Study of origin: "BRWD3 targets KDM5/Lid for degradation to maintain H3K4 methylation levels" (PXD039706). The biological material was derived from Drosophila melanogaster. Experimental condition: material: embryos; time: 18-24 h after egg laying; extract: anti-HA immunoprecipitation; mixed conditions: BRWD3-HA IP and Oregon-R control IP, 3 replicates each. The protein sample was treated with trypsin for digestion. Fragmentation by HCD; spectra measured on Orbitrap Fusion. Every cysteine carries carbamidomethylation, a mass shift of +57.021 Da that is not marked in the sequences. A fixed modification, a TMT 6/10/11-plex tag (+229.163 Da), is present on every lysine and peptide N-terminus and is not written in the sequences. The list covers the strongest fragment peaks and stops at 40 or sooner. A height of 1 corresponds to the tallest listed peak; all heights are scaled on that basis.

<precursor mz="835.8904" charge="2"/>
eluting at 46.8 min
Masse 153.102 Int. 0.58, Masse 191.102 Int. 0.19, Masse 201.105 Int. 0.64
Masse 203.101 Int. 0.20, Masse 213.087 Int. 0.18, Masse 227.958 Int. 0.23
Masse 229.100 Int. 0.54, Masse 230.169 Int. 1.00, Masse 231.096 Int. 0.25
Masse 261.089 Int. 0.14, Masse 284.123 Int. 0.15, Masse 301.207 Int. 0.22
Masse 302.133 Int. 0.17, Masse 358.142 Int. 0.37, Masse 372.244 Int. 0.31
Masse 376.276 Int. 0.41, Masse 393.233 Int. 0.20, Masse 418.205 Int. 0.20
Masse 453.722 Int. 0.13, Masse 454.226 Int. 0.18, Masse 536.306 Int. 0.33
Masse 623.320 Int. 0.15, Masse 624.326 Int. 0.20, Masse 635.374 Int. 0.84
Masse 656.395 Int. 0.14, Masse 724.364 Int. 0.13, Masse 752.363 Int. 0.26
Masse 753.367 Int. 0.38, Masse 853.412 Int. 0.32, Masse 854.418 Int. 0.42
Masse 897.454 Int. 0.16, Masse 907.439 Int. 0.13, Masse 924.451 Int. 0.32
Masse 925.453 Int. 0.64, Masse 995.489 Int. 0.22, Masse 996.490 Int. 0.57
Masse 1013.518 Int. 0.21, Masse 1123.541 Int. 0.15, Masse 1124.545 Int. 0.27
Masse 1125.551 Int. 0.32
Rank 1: YTEETAAQPMETA [0.99]
Molecular formula: C68[13C]4H112N15[15N]O27S; Precursor mass error: -2.7 ppm; From protein: GEO07453p1 (RpL26, Q9VVU2); Protein positions: 137-149; Species: Drosophila melanogaster
Ions assigned: [(191.102, "y2"), (230.169, "whole tag"), (302.133, "y3-H2O"), (393.233, "b1"), (623.320, "b3"), (752.363, "b4"), (853.412, "b5"), (924.451, "b6"), (995.489, "b7"), (1123.541, "b8")]